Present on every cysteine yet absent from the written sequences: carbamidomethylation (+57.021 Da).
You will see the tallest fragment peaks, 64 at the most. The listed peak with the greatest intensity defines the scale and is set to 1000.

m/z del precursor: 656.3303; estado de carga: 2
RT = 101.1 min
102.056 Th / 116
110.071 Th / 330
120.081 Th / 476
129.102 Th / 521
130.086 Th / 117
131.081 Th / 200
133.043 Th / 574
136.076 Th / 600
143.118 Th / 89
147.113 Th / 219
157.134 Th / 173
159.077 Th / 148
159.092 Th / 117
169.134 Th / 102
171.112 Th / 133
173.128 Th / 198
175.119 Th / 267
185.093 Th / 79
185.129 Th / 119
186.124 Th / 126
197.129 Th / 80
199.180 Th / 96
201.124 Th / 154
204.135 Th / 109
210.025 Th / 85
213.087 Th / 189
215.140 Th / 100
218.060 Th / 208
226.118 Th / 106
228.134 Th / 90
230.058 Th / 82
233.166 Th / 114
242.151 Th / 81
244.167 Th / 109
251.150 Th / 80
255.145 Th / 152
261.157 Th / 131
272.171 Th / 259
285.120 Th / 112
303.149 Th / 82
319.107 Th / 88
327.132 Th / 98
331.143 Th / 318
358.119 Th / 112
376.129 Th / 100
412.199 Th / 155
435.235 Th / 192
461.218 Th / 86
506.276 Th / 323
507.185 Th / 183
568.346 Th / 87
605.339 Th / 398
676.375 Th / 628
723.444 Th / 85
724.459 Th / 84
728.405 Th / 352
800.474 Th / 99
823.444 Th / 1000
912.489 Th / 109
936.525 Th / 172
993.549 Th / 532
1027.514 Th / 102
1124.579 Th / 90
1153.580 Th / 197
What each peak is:
ion	m/z
y7	823.444
y6	676.375
imm Y	136.076
imm C(cam)	133.043
y9	993.549
imm F	120.081
y5	605.339
y4	506.276
int(CGL)	331.143
y1	175.119
y2	272.171
int(CG)	218.060
a2	131.081
y10	1153.580
y3	435.235
y8	936.525
y2-NH3	255.145
b2	159.077
int(GL)	171.112
int(LF)	261.157
int(LF-CO)	233.166
b4-H2O	358.119
b4	376.129
int(GL-CO)	143.118
b3	319.107
int(AVA)	242.151
Best candidate: SACGLFAVAYPR, 99%
PTMs: only the fixed ones | Formula: C59H90N16O16S | Monoisotopic mass: 1310.6441 Da | Matched intensity: 59% | Cleavages seen: 10 of 11 | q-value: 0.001

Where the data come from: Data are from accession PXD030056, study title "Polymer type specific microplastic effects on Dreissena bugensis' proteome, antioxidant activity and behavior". Sample from Dreissena rostriformis bugensis. Sample details: material: digestive gland. Protein digestion was performed with trypsin. Mass spectrometer used: Q Exactive HF-X.